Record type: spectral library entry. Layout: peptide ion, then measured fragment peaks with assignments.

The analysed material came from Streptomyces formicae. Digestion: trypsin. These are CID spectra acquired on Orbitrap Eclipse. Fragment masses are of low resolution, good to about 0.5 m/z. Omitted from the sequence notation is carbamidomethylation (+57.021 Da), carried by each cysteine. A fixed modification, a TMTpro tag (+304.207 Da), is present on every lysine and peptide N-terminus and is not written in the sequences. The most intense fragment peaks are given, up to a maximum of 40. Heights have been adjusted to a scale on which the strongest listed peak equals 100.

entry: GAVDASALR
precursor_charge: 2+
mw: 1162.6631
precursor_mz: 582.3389
x: [323.22, 394.19, 429.72, 433.27, 451.26, 452.20, 506.58, 516.62, 517.31, 532.25, 546.64, 550.32, 556.13, 564.33, 565.22, 566.33, 567.38, 567.82, 573.32, 598.23, 647.42, 648.31, 694.34, 713.47, 759.48, 805.42, 841.45, 859.38, 876.43, 931.44, 934.50, 989.74, 1002.53, 1003.54, 1004.55, 1005.61, 1006.54, 1007.55, 1008.51, 1009.44]
h: [4, 7, 5, 4, 14, 5, 5, 15, 100, 5, 6, 9, 8, 6, 5, 8, 7, 5, 22, 5, 92, 6, 5, 7, 5, 6, 5, 4, 10, 4, 6, 17, 8, 48, 11, 4, 10, 37, 43, 5]
label: [null, null, null, "b2", null, null, null, null, "y5", "b3", null, null, null, null, null, null, null, null, "parent-H2O++", null, "b4", "b4 13C", null, "y7-H2O", null, "b6", null, null, "b7", null, null, "b8", null, null, null, null, null, null, null, null]
Probability correct: 0.99

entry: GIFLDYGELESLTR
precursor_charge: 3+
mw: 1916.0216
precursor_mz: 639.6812
x: [276.22, 389.32, 425.83, 476.33, 507.33, 519.28, 534.31, 535.82, 586.73, 587.36, 600.33, 600.93, 605.20, 606.32, 622.30, 627.66, 628.06, 656.83, 657.42, 699.93, 700.52, 718.43, 721.41, 721.92, 735.45, 756.13, 764.86, 765.40, 812.37, 812.90, 821.44, 847.44, 850.52, 851.50, 871.92, 872.47, 904.46, 905.50, 1013.59, 1199.64]
h: [40, 23, 15, 66, 37, 21, 18, 50, 15, 17, 48, 17, 100, 16, 32, 21, 29, 46, 21, 26, 13, 40, 53, 30, 19, 26, 29, 20, 70, 57, 19, 15, 68, 18, 34, 34, 41, 13, 17, 20]
label: ["y2", "y3", "b5++", "y4", "b6++", null, "y9++", "b7++", null, "y5-H2O", "b8++", null, "y5", "y5 13C", "b3", null, null, "b9++", null, null, null, "y6", "b10++", null, "b4", "b11-H2O++", "b11++", null, "b12-H2O++", null, "b12++", "y7", "b5", "b5 13C", "b13++", null, "y8", "y8 13C", "b6", "b8"]
Probability correct: 0.99

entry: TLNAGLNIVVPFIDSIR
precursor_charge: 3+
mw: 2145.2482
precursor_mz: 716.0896
x: [424.18, 424.75, 437.74, 438.26, 473.70, 494.77, 495.34, 551.03, 551.36, 551.87, 552.43, 592.38, 600.42, 600.86, 601.44, 633.43, 641.96, 650.40, 650.90, 651.44, 704.72, 761.40, 762.49, 829.48, 847.50, 848.45, 849.46, 874.60, 875.56, 946.56, 947.53, 947.94, 948.48, 988.54, 989.60, 1045.59, 1046.59, 1047.61, 1299.77, 1300.90]
h: [8, 4, 9, 7, 4, 19, 13, 4, 100, 79, 9, 5, 4, 52, 68, 3, 9, 53, 53, 10, 3, 10, 4, 3, 61, 52, 8, 7, 4, 40, 27, 3, 6, 8, 5, 53, 53, 13, 3, 4]
label: ["y7++", null, "b6++", null, "y8++", "b7++", null, null, "b8++", null, null, null, null, "b9++", null, "b3", null, null, "b10++", null, null, "b5", "b5 13C", null, "y7", null, null, "b6", "b6 13C", "y8", "y8 13C", null, null, "b7", "b7 13C", "y9", null, null, "b10", null]
Probability correct: 0.99

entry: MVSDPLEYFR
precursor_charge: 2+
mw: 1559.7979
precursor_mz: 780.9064
x: [436.28, 451.28, 464.19, 485.29, 499.29, 535.35, 660.43, 702.48, 707.30, 720.38, 736.39, 737.43, 738.46, 740.39, 745.54, 746.20, 763.36, 764.46, 766.34, 768.91, 771.91, 788.52, 824.44, 825.42, 929.98, 930.53, 999.49, 1026.44, 1076.56, 1125.53, 1331.64, 1386.59, 1399.69, 1400.67, 1401.62, 1402.64, 1403.68, 1404.66, 1405.69, 1406.68]
h: [6, 4, 4, 6, 3, 4, 3, 3, 4, 7, 5, 86, 6, 3, 10, 8, 4, 4, 3, 3, 6, 3, 100, 13, 6, 7, 3, 6, 9, 6, 3, 3, 3, 9, 5, 5, 10, 7, 10, 8]
label: ["b1", null, null, "y3", null, "b2", null, null, null, "b4-NH3", null, "b4", "b4 13C", null, null, null, null, null, null, null, "parent-H2O++", null, "y6", "y6 13C", null, "b6-NH3", null, "y8", "b7", "y9", null, "b9", null, null, null, null, null, null, null, null]
Probability correct: 0.99

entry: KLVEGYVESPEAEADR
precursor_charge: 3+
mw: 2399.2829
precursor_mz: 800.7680
x: [475.31, 539.82, 568.36, 635.96, 649.91, 650.57, 699.62, 737.70, 748.32, 762.53, 763.96, 764.54, 765.48, 766.17, 774.35, 779.85, 780.58, 783.36, 787.37, 788.83, 791.92, 874.42, 949.63, 1003.41, 1020.54, 1086.03, 1102.50, 1113.54, 1114.08, 1120.08, 1120.57, 1121.06, 1121.55, 1122.04, 1122.56, 1123.04, 1123.51, 1123.98, 1322.59, 1451.59]
h: [30, 36, 15, 16, 52, 18, 59, 100, 15, 16, 56, 24, 36, 29, 50, 45, 15, 19, 28, 32, 16, 42, 15, 32, 15, 19, 23, 34, 27, 24, 78, 59, 34, 68, 75, 74, 68, 32, 26, 20]
label: ["b3++", "b4++", "b5++", null, "b6++", null, "b7++", null, null, null, "b8++", null, null, null, null, null, null, null, "y7", null, null, "y8", "b3", "y9", "b13++", null, "y10", "b15++", null, null, null, null, null, null, null, null, null, null, "y12", "y13"]
Probability correct: 0.99

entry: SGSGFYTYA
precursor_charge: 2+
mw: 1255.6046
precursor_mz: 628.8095
x: [253.08, 451.33, 459.19, 459.74, 493.58, 502.73, 526.25, 532.22, 559.33, 564.41, 570.23, 575.33, 583.94, 584.36, 593.79, 602.40, 607.63, 608.75, 611.04, 614.78, 615.44, 617.06, 619.77, 621.43, 665.37, 692.36, 740.38, 788.39, 788.90, 797.35, 797.91, 798.48, 799.09, 864.85, 865.35, 903.39, 917.49, 918.43, 986.47, 1004.49]
h: [6, 11, 17, 13, 7, 9, 6, 5, 4, 3, 3, 100, 3, 40, 33, 6, 3, 5, 9, 4, 3, 3, 16, 3, 4, 5, 4, 3, 9, 6, 20, 7, 3, 4, 4, 6, 4, 3, 4, 15]
label: ["y2", null, null, null, null, null, null, null, null, null, null, "b4-H2O", null, null, null, null, null, null, null, null, null, null, "parent-H2O++", null, null, null, "b5", null, null, null, null, null, null, null, "y8", "b6", null, null, "b7-H2O", "b7"]
Probability correct: 0.99